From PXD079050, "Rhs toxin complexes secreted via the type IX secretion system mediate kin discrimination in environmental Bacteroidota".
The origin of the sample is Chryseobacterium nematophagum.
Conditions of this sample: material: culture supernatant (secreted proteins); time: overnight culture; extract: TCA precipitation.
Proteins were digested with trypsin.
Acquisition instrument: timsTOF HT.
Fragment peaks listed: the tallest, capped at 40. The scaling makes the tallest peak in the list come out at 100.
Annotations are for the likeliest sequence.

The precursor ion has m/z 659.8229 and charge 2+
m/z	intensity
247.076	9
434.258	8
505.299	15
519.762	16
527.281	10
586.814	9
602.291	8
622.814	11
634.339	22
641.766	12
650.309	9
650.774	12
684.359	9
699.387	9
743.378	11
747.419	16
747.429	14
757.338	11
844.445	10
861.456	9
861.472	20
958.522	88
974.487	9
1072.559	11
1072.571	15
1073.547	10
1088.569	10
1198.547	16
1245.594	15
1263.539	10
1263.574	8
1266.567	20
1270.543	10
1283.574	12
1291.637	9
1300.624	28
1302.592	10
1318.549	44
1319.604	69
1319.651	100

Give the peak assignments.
[(247.076, "b2"), (434.258, "y4"), (505.299, "y5"), (634.339, "y6"), (747.429, "y7"), (844.445, "y8-NH3"), (861.472, "y8"), (958.522, "y9"), (1072.559, "y10")]

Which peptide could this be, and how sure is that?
{"MDNPNLEASSLK": "99%"}

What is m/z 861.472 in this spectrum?
m/z 861.472 is labelled y8, which refers to the last 8 residues (NLEASSLK), charge 1+.

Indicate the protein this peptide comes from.
Valine--tRNA ligase (valS, A0A3M7L923), residues 440 to 451.